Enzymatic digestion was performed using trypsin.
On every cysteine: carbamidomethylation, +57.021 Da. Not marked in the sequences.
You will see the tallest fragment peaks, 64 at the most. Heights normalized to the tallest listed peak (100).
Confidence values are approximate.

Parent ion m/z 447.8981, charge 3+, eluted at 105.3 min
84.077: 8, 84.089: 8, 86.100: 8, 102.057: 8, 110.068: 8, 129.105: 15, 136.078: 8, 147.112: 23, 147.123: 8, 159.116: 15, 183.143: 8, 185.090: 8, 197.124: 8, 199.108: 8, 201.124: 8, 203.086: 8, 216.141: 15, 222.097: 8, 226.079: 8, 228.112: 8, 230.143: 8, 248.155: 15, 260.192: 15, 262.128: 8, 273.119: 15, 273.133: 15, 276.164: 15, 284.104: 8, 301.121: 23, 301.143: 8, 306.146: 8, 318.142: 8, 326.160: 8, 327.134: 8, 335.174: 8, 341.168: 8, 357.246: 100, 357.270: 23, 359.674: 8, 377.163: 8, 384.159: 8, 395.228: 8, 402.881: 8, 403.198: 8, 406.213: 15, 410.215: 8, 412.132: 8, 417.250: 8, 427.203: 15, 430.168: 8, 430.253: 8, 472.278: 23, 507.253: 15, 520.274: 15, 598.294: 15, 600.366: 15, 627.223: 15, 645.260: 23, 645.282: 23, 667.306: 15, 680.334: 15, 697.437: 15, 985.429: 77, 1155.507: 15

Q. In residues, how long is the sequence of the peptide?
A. Number of residues: 11.

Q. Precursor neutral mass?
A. 1340.672 Da, calculated as (m/z − 1.00728) × 3.

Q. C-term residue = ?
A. That is lysine (K).

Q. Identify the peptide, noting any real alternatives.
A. HYETNPKDPLK
Est. probability: 0.99

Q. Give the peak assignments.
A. 147.112 y1, 260.192 y2, 357.246 y3, 472.278 y4, 600.366 y5, 697.437 y6, 301.121 b2, 430.168 b3, 645.260 b5, 985.429 b8, 598.294 b10²⁺, 627.223 b5-H2O, 427.203 b7-NH3²⁺, 273.133 a2, 84.077 imm(K-NH3), 102.057 imm(E), 110.068 imm(H), 136.078 imm(Y)

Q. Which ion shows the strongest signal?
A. The peak at m/z 357.246 is the ion y3, which here means the last 3 residues (PLK), charge 1+.

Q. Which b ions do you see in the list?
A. b2, b3, b5, b8 and b10.